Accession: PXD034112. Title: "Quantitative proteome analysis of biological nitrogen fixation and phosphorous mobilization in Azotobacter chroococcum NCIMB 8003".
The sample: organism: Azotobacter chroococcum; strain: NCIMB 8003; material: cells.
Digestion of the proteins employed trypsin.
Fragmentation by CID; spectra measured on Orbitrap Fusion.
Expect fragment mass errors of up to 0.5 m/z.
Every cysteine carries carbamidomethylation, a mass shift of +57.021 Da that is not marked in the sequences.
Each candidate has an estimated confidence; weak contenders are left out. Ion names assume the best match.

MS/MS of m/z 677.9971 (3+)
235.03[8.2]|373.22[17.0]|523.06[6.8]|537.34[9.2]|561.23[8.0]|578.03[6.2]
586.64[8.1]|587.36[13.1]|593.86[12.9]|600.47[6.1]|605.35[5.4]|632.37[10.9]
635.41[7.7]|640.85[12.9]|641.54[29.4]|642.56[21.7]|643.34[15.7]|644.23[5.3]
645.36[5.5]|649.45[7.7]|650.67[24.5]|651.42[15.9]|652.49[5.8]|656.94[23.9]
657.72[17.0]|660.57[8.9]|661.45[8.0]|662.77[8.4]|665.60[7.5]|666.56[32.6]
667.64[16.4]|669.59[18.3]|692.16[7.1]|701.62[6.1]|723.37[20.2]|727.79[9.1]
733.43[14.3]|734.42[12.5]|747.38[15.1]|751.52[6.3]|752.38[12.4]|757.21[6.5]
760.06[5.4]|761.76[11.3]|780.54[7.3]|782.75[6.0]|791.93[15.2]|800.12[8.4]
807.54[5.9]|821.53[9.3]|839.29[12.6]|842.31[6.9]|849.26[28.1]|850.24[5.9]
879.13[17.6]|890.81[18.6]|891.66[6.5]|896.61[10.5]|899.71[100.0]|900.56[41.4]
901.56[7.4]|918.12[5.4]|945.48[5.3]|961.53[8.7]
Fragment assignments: {"b2": 235.03, "y3": 373.22, "b5-H2O": 561.23, "y11 2+": 692.16, "y12 2+": 727.79, "b14-H2O 2+": 821.53, "y14 2+": 849.26, "b15 2+": 879.13, "y15 2+": 899.71}
Proposed peptide: SM(+15.99)TDQAVWDHYPIVPEK [confident, 99%]
Formula: C91H134N22O29S | Calculated mass: 2030.9408 Da | Mass error: +14.1 ppm | Bond coverage: 6 of 16 | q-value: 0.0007 | Residues whose order the peaks leave open: S1-M2, D4-Q5, V7-V14, E16-K17